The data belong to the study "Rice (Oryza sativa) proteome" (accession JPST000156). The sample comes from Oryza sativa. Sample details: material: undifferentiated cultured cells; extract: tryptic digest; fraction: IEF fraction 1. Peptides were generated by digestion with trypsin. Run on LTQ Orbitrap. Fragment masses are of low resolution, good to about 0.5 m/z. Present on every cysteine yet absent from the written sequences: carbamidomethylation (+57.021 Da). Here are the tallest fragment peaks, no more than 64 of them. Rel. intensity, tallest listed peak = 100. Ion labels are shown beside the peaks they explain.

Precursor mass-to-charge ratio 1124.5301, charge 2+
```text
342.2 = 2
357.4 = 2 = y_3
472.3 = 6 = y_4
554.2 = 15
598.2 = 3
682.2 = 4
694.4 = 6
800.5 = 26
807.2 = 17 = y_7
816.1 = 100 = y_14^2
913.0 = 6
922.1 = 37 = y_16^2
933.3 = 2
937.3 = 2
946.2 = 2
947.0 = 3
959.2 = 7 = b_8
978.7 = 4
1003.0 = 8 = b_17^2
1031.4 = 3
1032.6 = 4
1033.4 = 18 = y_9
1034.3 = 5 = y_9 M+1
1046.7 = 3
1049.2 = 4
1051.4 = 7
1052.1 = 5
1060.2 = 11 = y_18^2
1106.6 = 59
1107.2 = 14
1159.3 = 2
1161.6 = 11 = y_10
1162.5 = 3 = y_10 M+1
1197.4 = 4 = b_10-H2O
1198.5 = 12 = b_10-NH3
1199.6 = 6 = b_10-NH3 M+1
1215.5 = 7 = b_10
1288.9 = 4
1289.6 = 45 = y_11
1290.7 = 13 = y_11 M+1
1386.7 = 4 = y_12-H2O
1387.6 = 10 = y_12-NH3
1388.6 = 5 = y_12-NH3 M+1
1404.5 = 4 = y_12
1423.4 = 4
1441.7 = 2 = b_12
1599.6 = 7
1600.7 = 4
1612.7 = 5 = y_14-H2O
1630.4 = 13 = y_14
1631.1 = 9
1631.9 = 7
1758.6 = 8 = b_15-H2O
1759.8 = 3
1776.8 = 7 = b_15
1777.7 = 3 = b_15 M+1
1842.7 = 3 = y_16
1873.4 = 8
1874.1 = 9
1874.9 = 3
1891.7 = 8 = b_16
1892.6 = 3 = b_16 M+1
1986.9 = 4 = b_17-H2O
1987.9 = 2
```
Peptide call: EYIPDPEDKKPEGYDDIPK 99%
Calculated mass: 2247.0583 Da
Precursor mass error: -5.6 ppm
Explained intensity: 63%
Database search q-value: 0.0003